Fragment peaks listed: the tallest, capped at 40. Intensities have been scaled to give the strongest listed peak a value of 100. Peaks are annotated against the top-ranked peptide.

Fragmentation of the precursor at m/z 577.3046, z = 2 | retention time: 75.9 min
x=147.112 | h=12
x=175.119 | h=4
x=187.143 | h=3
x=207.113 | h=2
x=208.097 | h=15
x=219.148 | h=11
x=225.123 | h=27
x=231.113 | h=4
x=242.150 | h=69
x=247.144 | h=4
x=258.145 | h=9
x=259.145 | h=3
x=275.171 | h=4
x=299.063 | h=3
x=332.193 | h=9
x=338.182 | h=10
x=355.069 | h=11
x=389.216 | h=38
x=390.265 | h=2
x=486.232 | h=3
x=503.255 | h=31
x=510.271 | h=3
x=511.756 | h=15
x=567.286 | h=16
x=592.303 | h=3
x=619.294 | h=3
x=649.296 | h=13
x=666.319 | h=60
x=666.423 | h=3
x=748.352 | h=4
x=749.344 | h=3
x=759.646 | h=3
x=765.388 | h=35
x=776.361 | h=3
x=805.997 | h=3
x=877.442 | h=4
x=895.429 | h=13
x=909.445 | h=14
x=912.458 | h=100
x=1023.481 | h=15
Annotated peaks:
  147.112 y1 +K
  275.171 y2 +Q
  332.193 y3 +G
  503.255 y5 +NG
  666.319 y6 +Y
  912.458 y8 +FV
  242.150 b2 +LQ
  389.216 b3 +F
  765.388 b6 +VYN
  258.145 y2-17
  486.232 y5-17
  649.296 y6-17
  895.429 y8-17
  1023.481 y9-17
  225.123 b2-17
  219.148 internal FV-28
  247.144 internal FV
Assignment: LQFVYNGGQK, probability 0.99
Molecular formula: C53H80N14O15
Error: +1.6 ppm
Share of listed intensity explained: 77%
Bonds covered: 8 of 9
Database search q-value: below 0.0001
Observed mass: 1152.595 Da
Order not fixed by the main ion series: L1-Q2

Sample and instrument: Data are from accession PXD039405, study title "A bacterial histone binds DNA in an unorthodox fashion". Sample details: organism: Bdellovibrio bacteriovorus; material: cells; extract: whole cell extract; method: Q Exactive, HCD, 120 min gradient. Digestion protease: trypsin. Ion dissociation was performed by HCD.